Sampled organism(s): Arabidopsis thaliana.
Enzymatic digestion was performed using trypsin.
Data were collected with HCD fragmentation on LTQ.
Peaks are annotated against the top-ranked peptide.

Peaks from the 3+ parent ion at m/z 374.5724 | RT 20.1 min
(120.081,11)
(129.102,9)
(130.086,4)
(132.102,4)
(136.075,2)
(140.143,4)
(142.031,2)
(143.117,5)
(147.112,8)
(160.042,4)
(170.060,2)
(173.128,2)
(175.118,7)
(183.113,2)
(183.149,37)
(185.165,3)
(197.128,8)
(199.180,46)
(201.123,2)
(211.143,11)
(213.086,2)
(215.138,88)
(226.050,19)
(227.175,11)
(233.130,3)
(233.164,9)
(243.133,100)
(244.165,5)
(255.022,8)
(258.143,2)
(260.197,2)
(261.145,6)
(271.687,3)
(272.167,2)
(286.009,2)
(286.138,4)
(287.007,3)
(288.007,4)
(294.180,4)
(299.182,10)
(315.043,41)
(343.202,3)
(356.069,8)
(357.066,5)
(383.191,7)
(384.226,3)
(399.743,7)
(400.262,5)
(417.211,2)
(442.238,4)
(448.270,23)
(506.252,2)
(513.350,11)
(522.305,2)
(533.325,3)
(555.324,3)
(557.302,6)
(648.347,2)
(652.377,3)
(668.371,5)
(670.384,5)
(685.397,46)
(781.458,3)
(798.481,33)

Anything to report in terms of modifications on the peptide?
Yes. To report: carbamidomethylation on D5.

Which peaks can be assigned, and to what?
y1-H2O (129.102), y1-NH3 (130.086), y1 (147.112), a2 (199.180), b2 (227.175), y2 (244.165), y7³⁺ (299.182), y5²⁺ (343.202), PLD[+57.0215] internal (383.191), y6²⁺ (399.743), y3 (400.262), D[+57.0215]LR internal (442.238), y7²⁺ (448.270), y4 (513.350), LD[+57.0215]LR internal (555.324), PLD[+57.0215]LR internal (652.377), y5-NH3 (668.371), y5 (685.397), y6-NH3 (781.458), y6 (798.481)

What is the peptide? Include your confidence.
LLPLD[+57.0215]LRPK
Estimated confidence: 90%